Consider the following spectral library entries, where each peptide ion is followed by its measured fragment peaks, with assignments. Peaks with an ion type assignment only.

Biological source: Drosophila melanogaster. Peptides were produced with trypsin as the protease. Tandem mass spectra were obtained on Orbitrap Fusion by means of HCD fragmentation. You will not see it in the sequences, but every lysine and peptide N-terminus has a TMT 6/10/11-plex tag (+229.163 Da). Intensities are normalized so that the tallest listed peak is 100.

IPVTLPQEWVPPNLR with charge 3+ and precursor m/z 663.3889
  MZ 159.0917 INT 26 <imm W>
  MZ 169.1336 INT 2 <internal PV-CO>
  MZ 175.1190 INT 7 <y1>
  MZ 197.1284 INT 3 <internal PV>
  MZ 198.1237 INT 6 <internal PQ-CO>
  MZ 212.1030 INT 3 <internal PN>
  MZ 226.1185 INT 34 <internal PQ>
  MZ 230.1701 INT 18 <tag ion>
  MZ 258.1083 INT 4 <internal QE>
  MZ 280.1653 INT 3 <internal PVT-H2O>
  MZ 288.2028 INT 2 <y2>
  MZ 298.1760 INT 4 <internal PVT>
  MZ 298.6791 INT 10 <y5²⁺>
  MZ 309.1555 INT 4 <internal PPN>
  MZ 315.2590 INT 15 <a1>
  MZ 325.1866 INT 2 <internal PNL>
  MZ 343.2539 INT 52 <b1>
  MZ 355.1609 INT 31 <internal PQE>
  MZ 385.2191 INT 3 <y3-NH3>
  MZ 422.2396 INT 4 <internal PPNL>
  MZ 440.2502 INT 4 <internal TLPQ>
  MZ 440.3066 INT 3 <b2>
  MZ 482.2719 INT 5 <y4-NH3>
  MZ 499.2985 INT 15 <y4>
  MZ 511.3804 INT 3 <a3>
  MZ 539.3752 INT 14 <b3>
  MZ 541.2403 INT 5 <internal PQEW>
  MZ 579.3242 INT 20 <y5-NH3>
  MZ 596.3513 INT 100 <y5>
  MZ 612.4278 INT 4 <a4>
  MZ 622.4123 INT 18 <b4-H2O>
  MZ 640.4229 INT 47 <b4>
  MZ 695.4196 INT 22 <y6>
  MZ 725.5122 INT 9 <a5>
  MZ 735.4965 INT 10 <b5-H2O>
  MZ 753.5069 INT 52 <b5>
  MZ 881.4991 INT 19 <y7>
  MZ 978.6188 INT 4 <b7>
  MZ 1010.5417 INT 14 <y8>
  MZ 1107.6606 INT 9 <b8>
  MZ 1108.6637 INT 10 <b8 isotope>
  MZ 1121.5737 INT 4 <y9-NH3>
  MZ 1122.5764 INT 4 <y9-NH3 isotope>
  MZ 1138.6001 INT 3 <y9>
  MZ 1139.6027 INT 3 <y9 isotope>
  MZ 1235.6526 INT 5 <y10>
  MZ 1236.6559 INT 6 <y10 isotope>
Posterior probability: 99%

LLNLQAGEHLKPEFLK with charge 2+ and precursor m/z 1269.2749
  MZ 230.1698 INT 100 <tag ion>
  MZ 315.2585 INT 21 <a1>
  MZ 343.2534 INT 37 <b1>
  MZ 376.2748 INT 29 <y1>
  MZ 428.3424 INT 5 <a2>
  MZ 456.3372 INT 27 <b2>
  MZ 471.3481 INT 4 <y2-H2O>
  MZ 489.3586 INT 11 <y2>
  MZ 542.3845 INT 7 <a3>
  MZ 570.3800 INT 43 <b3>
  MZ 608.4074 INT 5 <internal HLK>
  MZ 636.4271 INT 17 <y3>
  MZ 655.4688 INT 12 <a4>
  MZ 683.4639 INT 21 <b4>
  MZ 783.5283 INT 5 <a5>
  MZ 811.5221 INT 31 <b5>
  MZ 828.4984 INT 3 <y10²⁺>
  MZ 838.5161 INT 7 <b11²⁺>
  MZ 839.0169 INT 12 <b11²⁺ isotope>
  MZ 844.5121 INT 3 <y5-H2O>
  MZ 862.5220 INT 63 <y5>
  MZ 882.5588 INT 15 <b6>
  MZ 939.5794 INT 7 <b7>
  MZ 1040.6304 INT 6 <a8>
  MZ 1068.6222 INT 20 <b8>
  MZ 1177.6838 INT 7 <a9>
  MZ 1178.6879 INT 7 <a9 isotope>
  MZ 1205.6820 INT 22 <b9>
  MZ 1219.7786 INT 18 <y6>
  MZ 1290.7726 INT 5 <a10>
  MZ 1318.7677 INT 12 <b10>
  MZ 1319.7671 INT 12 <b10 isotope>
  MZ 1332.8616 INT 8 <y7>
  MZ 1469.9226 INT 7 <y8>
  MZ 1470.9266 INT 9 <y8 isotope>
  MZ 1648.0258 INT 3 <a11>
  MZ 1655.9882 INT 5 <y10>
  MZ 1656.9901 INT 6 <y10 isotope>
  MZ 1676.0229 INT 6 <b11>
  MZ 1677.0259 INT 12 <b11 isotope>
Posterior probability: 99%

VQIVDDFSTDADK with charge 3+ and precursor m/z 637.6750
  MZ 120.0809 INT 62 <imm F>
  MZ 159.0767 INT 4 <internal DA-CO>
  MZ 161.0923 INT 3 <internal ST-CO>
  MZ 171.0767 INT 11 <internal ST-H2O>
  MZ 187.0716 INT 2 <internal DA>
  MZ 189.0872 INT 6 <internal ST>
  MZ 203.0666 INT 2 <internal DD-CO>
  MZ 207.1131 INT 2 <internal FS-CO>
  MZ 215.1029 INT 5 <internal VD>
  MZ 217.0822 INT 8 <internal TD>
  MZ 217.0972 INT 3 <internal FS-H2O>
  MZ 230.1704 INT 35 <tag ion>
  MZ 231.0613 INT 6 <internal DD>
  MZ 235.1079 INT 10 <internal FS>
  MZ 263.1028 INT 2 <internal DF>
  MZ 286.1036 INT 5 <internal STD-H2O>
  MZ 301.2439 INT 7 <a1>
  MZ 304.1141 INT 3 <internal STD>
  MZ 329.2389 INT 20 <b1>
  MZ 330.1298 INT 8 <internal VDD>
  MZ 332.1242 INT 5 <internal DFS-H2O>
  MZ 350.1349 INT 2 <internal DFS>
  MZ 376.2759 INT 72 <y1>
  MZ 429.3028 INT 3 <a2>
  MZ 457.2977 INT 73 <b2>
  MZ 473.2926 INT 2 <y2-H2O>
  MZ 491.3033 INT 59 <y2>
  MZ 542.3875 INT 17 <a3>
  MZ 553.3559 INT 2 <b3-NH3>
  MZ 562.3408 INT 61 <y3>
  MZ 570.3820 INT 90 <b3>
  MZ 641.4560 INT 3 <a4>
  MZ 659.3577 INT 3 <y4-H2O>
  MZ 669.4512 INT 29 <b4>
  MZ 677.3680 INT 40 <y4>
  MZ 760.4056 INT 3 <y5-H2O>
  MZ 778.4165 INT 19 <y5>
  MZ 784.4786 INT 28 <b5>
  MZ 847.4382 INT 2 <y6-H2O>
  MZ 865.4485 INT 13 <y6>
  MZ 899.5057 INT 100 <b6>
  MZ 1018.5795 INT 4 <a7>
  MZ 1046.5746 INT 8 <b7>
  MZ 1115.5961 INT 5 <b8-H2O>
  MZ 1133.6071 INT 2 <b8>
Posterior probability: 99%

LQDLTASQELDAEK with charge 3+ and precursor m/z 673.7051
  MZ 230.1704 INT 100 <tag ion>
  MZ 343.2545 INT 15 <b1>
  MZ 376.2759 INT 84 <y1>
  MZ 471.3133 INT 18 <b2>
  MZ 505.3190 INT 60 <y2>
  MZ 576.3563 INT 80 <y3>
  MZ 586.3408 INT 99 <b3>
  MZ 691.3833 INT 85 <y4>
  MZ 699.4249 INT 54 <b4>
  MZ 782.4624 INT 35 <b5-H2O>
  MZ 800.4730 INT 56 <b5>
  MZ 804.4677 INT 31 <y5>
  MZ 853.4998 INT 12 <b6-H2O>
  MZ 871.5105 INT 39 <b6>
  MZ 933.5112 INT 13 <y6>
  MZ 940.5319 INT 14 <b7-H2O>
  MZ 958.5425 INT 16 <b7>
Posterior probability: 99%

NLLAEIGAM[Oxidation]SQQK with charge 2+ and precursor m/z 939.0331
  MZ 230.1700 INT 88 <tag ion>
  MZ 316.2177 INT 17 <a1>
  MZ 344.2126 INT 78 <b1>
  MZ 376.2752 INT 39 <y1>
  MZ 429.3017 INT 41 <a2>
  MZ 457.2967 INT 89 <b2>
  MZ 487.3077 INT 6 <y2-NH3>
  MZ 504.3338 INT 27 <y2>
  MZ 542.3857 INT 13 <a3>
  MZ 570.3807 INT 82 <b3>
  MZ 613.4233 INT 4 <a4>
  MZ 615.3657 INT 7 <y3-NH3>
  MZ 632.3924 INT 22 <y3>
  MZ 641.4179 INT 56 <b4>
  MZ 719.4243 INT 33 <y4>
  MZ 742.4658 INT 18 <a5>
  MZ 753.4336 INT 3 <b5-NH3>
  MZ 770.4604 INT 100 <b5>
  MZ 802.4620 INT 24 <y5-CH4SO>
  MZ 855.5499 INT 18 <a6>
  MZ 873.4992 INT 14 <y6-CH4SO>
  MZ 883.5447 INT 33 <b6>
  MZ 907.0322 INT 99 <precursor-CH4SO²⁺>
  MZ 930.5201 INT 66 <precursor-NH3²⁺>
  MZ 983.6083 INT 3 <a8>
  MZ 994.5193 INT 9 <y7>
  MZ 1011.6027 INT 18 <b8>
  MZ 1043.6036 INT 30 <y8-CH4SO>
  MZ 1094.6404 INT 8 <b9-CH4SO>
  MZ 1107.6021 INT 4 <y8>
  MZ 1172.6454 INT 20 <y9-CH4SO>
  MZ 1243.6830 INT 33 <y10-CH4SO>
  MZ 1307.6808 INT 4 <y10>
  MZ 1309.7345 INT 3 <b11-CH4SO>
  MZ 1356.7676 INT 14 <y11-CH4SO>
  MZ 1420.7676 INT 3 <y11>
  MZ 1437.7872 INT 3 <b12-CH4SO>
  MZ 1469.8506 INT 5 <y12-CH4SO>
Posterior probability: 99%

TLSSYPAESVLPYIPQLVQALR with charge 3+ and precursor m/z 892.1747
  MZ 136.0757 INT 12 <imm Y>
  MZ 141.1023 INT 6 <internal PA-CO>
  MZ 169.0972 INT 13 <internal PA>
  MZ 175.1190 INT 7 <y1>
  MZ 211.1440 INT 3 <internal LP>
  MZ 226.1185 INT 12 <internal PQ>
  MZ 230.1701 INT 5 <tag ion>
  MZ 233.1283 INT 22 <internal YP-CO>
  MZ 261.1231 INT 27 <internal YP>
  MZ 298.1394 INT 17 <internal PAE>
  MZ 331.2175 INT 5 <b1>
  MZ 339.2023 INT 13 <internal IPQ>
  MZ 359.2397 INT 3 <y3>
  MZ 374.2071 INT 8 <internal LPY>
  MZ 385.1714 INT 5 <internal PAES>
  MZ 438.2707 INT 7 <internal PQLV>
  MZ 444.3015 INT 7 <b2>
  MZ 462.7847 INT 3 <y8²⁺>
  MZ 487.2983 INT 3 <y4>
  MZ 531.3336 INT 11 <b3>
  MZ 566.3293 INT 4 <internal PQLVQ>
  MZ 586.3666 INT 4 <y5>
  MZ 590.3707 INT 4 <a4>
  MZ 600.3550 INT 14 <b4-H2O>
  MZ 618.3657 INT 36 <b4>
  MZ 637.3661 INT 4 <internal PQLVQA>
  MZ 699.4507 INT 5 <y6>
  MZ 712.4027 INT 2 <internal PYIPQL>
  MZ 753.4341 INT 20 <a5>
  MZ 763.4186 INT 20 <b5-H2O>
  MZ 781.4290 INT 100 <b5>
  MZ 827.5102 INT 3 <y7>
  MZ 907.5359 INT 4 <y8-NH3>
  MZ 921.5245 INT 2 <a7>
  MZ 924.5624 INT 67 <y8>
  MZ 949.5192 INT 13 <b7>
  MZ 1037.6460 INT 6 <y9>
  MZ 1078.5615 INT 9 <b8>
  MZ 1147.5824 INT 22 <b9-H2O>
  MZ 1165.5933 INT 12 <b9>
  MZ 1200.7091 INT 5 <y10>
  MZ 1246.6515 INT 3 <b10-H2O>
  MZ 1264.6615 INT 6 <b10>
  MZ 1297.7615 INT 58 <y11>
  MZ 1298.7643 INT 64 <y11 isotope>
  MZ 1377.7450 INT 3 <b11>
  MZ 1378.7485 INT 3 <b11 isotope>
  MZ 1410.8462 INT 7 <y12>
  MZ 1411.8494 INT 8 <y12 isotope>
Posterior probability: 99%